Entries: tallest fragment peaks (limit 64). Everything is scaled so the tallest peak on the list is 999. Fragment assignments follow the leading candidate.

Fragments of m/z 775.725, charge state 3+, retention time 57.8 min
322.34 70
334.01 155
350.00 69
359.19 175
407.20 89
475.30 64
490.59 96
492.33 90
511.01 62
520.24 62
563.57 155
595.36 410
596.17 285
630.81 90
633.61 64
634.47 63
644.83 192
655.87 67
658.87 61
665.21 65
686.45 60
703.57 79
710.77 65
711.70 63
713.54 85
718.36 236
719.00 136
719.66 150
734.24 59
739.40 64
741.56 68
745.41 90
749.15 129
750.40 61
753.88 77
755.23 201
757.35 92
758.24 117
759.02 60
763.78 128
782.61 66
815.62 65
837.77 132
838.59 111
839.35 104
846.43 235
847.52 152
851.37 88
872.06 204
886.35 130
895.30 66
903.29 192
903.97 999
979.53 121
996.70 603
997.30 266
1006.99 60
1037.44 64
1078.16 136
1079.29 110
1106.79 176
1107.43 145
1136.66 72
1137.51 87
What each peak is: y16^2 (996.70); y10^2 (595.36); y12^2 (718.36); y14^2 (846.43); y11^2 (644.83); y15^2 (903.29); y18^2 (1106.79); y3 (359.19); b3 (334.01); y17^2 (1078.16); y8 (979.53); y7 (851.37); b9 (1136.66); y13^2 (782.61); b8 (1037.44); b4 (520.24)
Sequence: LGYWNQQM[Oxidation]VPIKEM[Oxidation]TDVLK
P(correct): 99%
Elemental formula: C104H165N25O31S2; Explained intensity: 34%; Bond coverage: 12 of 18; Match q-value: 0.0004; Stretches of unproven order: P10-I11, E13-D16, V17-K19

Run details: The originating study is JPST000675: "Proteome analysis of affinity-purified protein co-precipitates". The sample is from Homo sapiens. Experimental condition: strain: HEK293T; material: nucleosome/chromatin fraction; extract: affinity purification. The proteins were cleaved with trypsin. The fragment scans are low resolution (about ±0.5 m/z).